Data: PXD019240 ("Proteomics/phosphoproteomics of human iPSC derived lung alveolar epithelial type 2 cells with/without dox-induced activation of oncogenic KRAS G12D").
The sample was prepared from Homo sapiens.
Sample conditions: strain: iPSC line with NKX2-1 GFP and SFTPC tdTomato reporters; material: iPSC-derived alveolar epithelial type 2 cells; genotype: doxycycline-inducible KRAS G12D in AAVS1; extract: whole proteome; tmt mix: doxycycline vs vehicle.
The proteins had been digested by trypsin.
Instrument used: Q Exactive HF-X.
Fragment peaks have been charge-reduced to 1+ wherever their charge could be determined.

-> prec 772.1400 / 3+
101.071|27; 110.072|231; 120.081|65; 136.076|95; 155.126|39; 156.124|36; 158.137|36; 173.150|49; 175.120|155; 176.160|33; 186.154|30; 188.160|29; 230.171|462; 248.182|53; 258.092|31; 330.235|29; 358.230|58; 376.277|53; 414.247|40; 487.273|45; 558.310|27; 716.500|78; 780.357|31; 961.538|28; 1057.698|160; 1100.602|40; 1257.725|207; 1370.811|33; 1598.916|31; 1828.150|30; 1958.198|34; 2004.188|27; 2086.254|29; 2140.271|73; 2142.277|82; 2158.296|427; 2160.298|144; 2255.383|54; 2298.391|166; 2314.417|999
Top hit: (tmt)-QEALK(tmt)NDLVEALK(tmt)R
Reliability: 0.99
Mods: a TMT 6/10/11-plex tag on the N-terminus, a TMT 6/10/11-plex tag on K5 and a TMT 6/10/11-plex tag on K13
Formula: C94[13C]12H183N24[15N]3O29
Matched intensity: 54%
Bond coverage: 7 of 13
Protein match: F-actin-capping protein subunit beta (CAPZB, P47756)
Location: 255-268
Organism: Homo sapiens
Measured neutral mass: 2313.398 Da
Stretches of unproven order: L4-D7, V9-E10, A11-K13
Labelled peaks:
2314.417 precursor
230.171 intact tag
1257.725 b7
1057.698 y7
175.120 y1
716.500 y4
358.230 b1
487.273 b2
1370.811 b8
1598.916 b10
1828.150 y12
330.235 a1
558.310 b3
101.071 Q immonium